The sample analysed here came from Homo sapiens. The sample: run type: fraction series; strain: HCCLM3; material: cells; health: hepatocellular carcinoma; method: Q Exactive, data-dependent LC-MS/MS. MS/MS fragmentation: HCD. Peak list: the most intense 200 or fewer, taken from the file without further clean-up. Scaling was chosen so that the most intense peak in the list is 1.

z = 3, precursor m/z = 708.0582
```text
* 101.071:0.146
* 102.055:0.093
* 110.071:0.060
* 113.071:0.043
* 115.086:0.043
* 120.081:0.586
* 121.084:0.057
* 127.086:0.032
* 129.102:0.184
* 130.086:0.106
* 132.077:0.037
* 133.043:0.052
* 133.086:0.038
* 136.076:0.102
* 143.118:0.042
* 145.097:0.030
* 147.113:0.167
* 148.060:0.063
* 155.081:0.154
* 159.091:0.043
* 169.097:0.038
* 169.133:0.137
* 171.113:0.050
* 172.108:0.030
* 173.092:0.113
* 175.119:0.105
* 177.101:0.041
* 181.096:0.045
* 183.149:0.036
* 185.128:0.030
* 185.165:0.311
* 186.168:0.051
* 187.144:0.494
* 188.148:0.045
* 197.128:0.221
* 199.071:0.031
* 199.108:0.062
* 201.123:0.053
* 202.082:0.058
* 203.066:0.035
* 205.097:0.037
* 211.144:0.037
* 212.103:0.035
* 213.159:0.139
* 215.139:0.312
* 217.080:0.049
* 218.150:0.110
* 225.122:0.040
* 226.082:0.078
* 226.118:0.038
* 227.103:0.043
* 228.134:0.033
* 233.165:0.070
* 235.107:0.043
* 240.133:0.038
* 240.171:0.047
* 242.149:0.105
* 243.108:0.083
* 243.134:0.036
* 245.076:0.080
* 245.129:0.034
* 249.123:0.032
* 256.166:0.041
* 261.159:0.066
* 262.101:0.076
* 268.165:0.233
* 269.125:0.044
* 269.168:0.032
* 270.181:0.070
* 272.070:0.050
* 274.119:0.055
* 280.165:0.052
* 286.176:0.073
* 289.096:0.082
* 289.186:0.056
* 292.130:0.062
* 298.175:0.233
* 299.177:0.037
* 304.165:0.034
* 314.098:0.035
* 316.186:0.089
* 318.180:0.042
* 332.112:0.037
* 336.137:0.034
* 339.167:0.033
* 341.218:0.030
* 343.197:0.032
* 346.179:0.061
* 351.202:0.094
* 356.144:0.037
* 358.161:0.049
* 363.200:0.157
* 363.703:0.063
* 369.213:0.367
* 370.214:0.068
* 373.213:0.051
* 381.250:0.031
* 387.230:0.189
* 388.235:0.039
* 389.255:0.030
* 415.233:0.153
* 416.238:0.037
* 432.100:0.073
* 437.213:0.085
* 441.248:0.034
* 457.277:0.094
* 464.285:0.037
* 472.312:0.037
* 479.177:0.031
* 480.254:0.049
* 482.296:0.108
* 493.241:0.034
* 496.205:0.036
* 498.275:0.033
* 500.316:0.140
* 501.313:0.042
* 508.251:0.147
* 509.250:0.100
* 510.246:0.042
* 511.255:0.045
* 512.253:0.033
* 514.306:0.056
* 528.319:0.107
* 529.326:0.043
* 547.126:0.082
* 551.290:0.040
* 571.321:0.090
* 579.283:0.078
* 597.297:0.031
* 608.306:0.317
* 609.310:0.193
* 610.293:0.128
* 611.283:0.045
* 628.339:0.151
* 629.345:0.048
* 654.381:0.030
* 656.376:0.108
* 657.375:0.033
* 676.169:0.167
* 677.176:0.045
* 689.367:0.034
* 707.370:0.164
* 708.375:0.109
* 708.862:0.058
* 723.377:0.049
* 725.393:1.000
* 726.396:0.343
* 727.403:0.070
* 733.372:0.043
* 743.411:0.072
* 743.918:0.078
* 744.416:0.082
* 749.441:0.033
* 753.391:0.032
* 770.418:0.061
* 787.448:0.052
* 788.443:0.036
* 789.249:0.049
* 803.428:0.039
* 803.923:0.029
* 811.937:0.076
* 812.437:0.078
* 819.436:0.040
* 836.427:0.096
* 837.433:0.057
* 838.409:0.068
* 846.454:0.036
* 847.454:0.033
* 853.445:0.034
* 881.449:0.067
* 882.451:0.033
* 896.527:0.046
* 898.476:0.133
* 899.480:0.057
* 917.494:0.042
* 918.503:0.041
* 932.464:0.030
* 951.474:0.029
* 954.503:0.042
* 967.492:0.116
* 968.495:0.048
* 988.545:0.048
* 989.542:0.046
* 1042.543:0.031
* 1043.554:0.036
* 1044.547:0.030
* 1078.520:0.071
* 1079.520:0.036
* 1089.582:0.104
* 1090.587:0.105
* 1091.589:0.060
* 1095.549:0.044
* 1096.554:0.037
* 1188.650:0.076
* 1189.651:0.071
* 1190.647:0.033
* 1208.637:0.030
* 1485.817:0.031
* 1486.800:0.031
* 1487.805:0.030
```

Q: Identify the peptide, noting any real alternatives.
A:
* TLTALPGLFLQNQPGGGPAAAK (near certain, 99%)

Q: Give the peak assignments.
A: 147.11 = y1 | 218.15 = y2 | 289.19 = y3 | 145.10 = y3 2+ | 457.28 = y5 | 571.32 = y7 | 628.34 = y8 | 725.39 = y9 | 363.20 = y9 2+ | 853.45 = y10 | 967.49 = y11 | 1095.55 = y12 | 1208.64 = y13 | 811.94 = y17 2+ | 215.14 = b2 | 316.19 = b3 | 654.38 = b7 | 129.10 = y1-H2O | 130.09 = y1-NH3 | 201.12 = y2-NH3 | 343.20 = y4-NH3 | 836.43 = y10-NH3 | 1078.52 = y12-NH3 | 803.43 = y17-NH3 2+ | 197.13 = b2-H2O | 298.18 = b3-H2O | 369.21 = b4-H2O | 482.30 = b5-H2O | 896.53 = b9-H2O | 187.14 = a2 | 127.09 = internal-PG-CO | 143.12 = internal-GL-CO | 155.08 = internal-PG | 169.10 = internal-PA | 171.11 = internal-GL | 173.09 = internal-TA | 183.15 = internal-LP-CO | 185.13 = internal-AL | 211.14 = internal-LP | 212.10 = internal-PGG | 226.12 = internal-QP | 233.17 = internal-LF-CO | 240.13 = internal-PAA | 242.15 = internal-LQ | 243.11 = internal-QN | 261.16 = internal-LF | 268.17 = internal-LPG | 269.13 = internal-PGGG | 286.18 = internal-LTA | 318.18 = internal-GLF | 381.25 = internal-LPGL | 415.23 = internal-PGLF | 437.21 = internal-PGGGPA | 528.32 = internal-PGLFL | 656.38 = internal-PGLFLQ | 101.07 = immonium Q | 120.08 = immonium F | 121.08 = immonium F M+1 | 188.15 = a2 M+1 | 269.17 = internal-LPG M+1 | 299.18 = b3-H2O M+1 | 363.70 = y9 2+ M+1 | 370.21 = b4-H2O M+1 | 416.24 = internal-PGLF M+1 | 529.33 = internal-PGLFL M+1 | 629.35 = y8 M+1 | 657.38 = internal-PGLFLQ M+1 | 726.40 = y9 M+1 | 727.40 = y9 M+2 | 803.92 = y17-NH3 2+ M+1 | 812.44 = y17 2+ M+1 | 837.43 = y10-NH3 M+1 | 968.50 = y11 M+1 | 1079.52 = y12-NH3 M+1 | 1096.55 = y12 M+1
Probable co-eluting peptide: GMFFNPEESELDLTYGNR [z=3] - 175.12 = y1 | 336.14 = b3 | 610.29 = y5 | 723.38 = y6 | 838.41 = y7